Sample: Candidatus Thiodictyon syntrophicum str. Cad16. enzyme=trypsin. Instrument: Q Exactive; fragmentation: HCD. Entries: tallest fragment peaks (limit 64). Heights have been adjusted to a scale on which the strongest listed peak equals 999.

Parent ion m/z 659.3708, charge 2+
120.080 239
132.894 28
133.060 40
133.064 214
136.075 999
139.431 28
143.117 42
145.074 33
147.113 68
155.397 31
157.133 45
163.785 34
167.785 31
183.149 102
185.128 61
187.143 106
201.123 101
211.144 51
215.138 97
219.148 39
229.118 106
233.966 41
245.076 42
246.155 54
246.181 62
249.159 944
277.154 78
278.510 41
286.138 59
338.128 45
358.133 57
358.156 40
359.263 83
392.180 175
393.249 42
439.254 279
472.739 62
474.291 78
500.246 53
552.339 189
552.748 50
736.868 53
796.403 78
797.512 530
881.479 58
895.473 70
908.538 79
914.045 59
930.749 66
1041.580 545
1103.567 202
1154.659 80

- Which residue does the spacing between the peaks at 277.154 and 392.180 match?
  The separation is 115.026, consistent with aspartate (D) at residue mass 115.027.

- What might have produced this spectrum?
  YLDEPILDLVK, probability 99%

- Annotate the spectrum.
  136.075: imm. Y, 249.159: a2, 1041.580: y9, 797.512: y7, 439.254: int(PILD), 552.339: int(PILDL), 392.180: b3, 229.118: int(LD), 183.149: int(PI-CO), 201.123: int(LD-CO), 359.263: y3, 1154.659: y10, 908.538: y8-H2O, 277.154: b2, 474.291: y4, 147.113: y1, 246.181: y2, 211.144: int(PI), 245.076: int(DE)

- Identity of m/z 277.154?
  At m/z 277.154 the ion is b2, which denotes the first 2 residues (YL), charge 1+.

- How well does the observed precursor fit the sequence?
  The calculated m/z comes out at 659.3687, for an error of +3.2 ppm.

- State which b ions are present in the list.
  b2 and b3.